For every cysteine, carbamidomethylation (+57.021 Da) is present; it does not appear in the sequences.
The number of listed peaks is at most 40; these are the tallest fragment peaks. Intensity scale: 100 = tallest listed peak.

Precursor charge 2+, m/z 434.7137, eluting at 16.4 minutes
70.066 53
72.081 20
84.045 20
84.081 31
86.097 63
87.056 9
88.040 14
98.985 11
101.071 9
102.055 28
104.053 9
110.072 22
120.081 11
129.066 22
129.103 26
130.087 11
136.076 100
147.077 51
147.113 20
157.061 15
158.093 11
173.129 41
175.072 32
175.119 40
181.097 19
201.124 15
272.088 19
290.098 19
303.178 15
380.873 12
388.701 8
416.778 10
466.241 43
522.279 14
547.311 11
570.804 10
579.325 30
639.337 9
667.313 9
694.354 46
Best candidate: SSDLYQR, 99%
Formula: C36H57N11O14
Precursor error: +4.8 ppm
Intensity explained: 55%
Protein: Syntaxin-binding protein 5-like (Stxbp5l, Q5DQR4)
Location: 683-689
Organism: Mus musculus
Observed mass: 867.413 Da
Residues whose order the peaks leave open: none
Assigned peaks:
70.066 53 ?
72.081 20 ?
84.045 20 immonium Q-NH3
84.081 31 ?
86.097 63 immonium L/I
87.056 9 ?
88.040 14 immonium D
98.985 11 ?
101.071 9 immonium Q
102.055 28 ?
104.053 9 ?
110.072 22 ?
120.081 11 ?
129.066 22 ?
129.103 26 ?
130.087 11 ?
136.076 100 immonium Y
147.077 51 a(2)
147.113 20 ?
157.061 15 b(2)-H2O
158.093 11 y(1)-NH3
173.129 41 ?
175.072 32 b(2)
175.119 40 y(1)
181.097 19 ?
201.124 15 ?
272.088 19 b(3)-H2O
290.098 19 b(3)
303.178 15 y(2)
380.873 12 ?
388.701 8 ?
416.778 10 ?
466.241 43 y(3)
522.279 14 ?
547.311 11 ?
570.804 10 ?
579.325 30 y(4)
639.337 9 ?
667.313 9 ?
694.354 46 y(5)

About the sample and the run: Species sampled: Mus musculus. Experimental condition: material: brain tryptic digest; dose: 100 ng peptide injected. The digest was prepared with trypsin. Peptides were fragmented with HCD and the spectra were recorded on Q Exactive.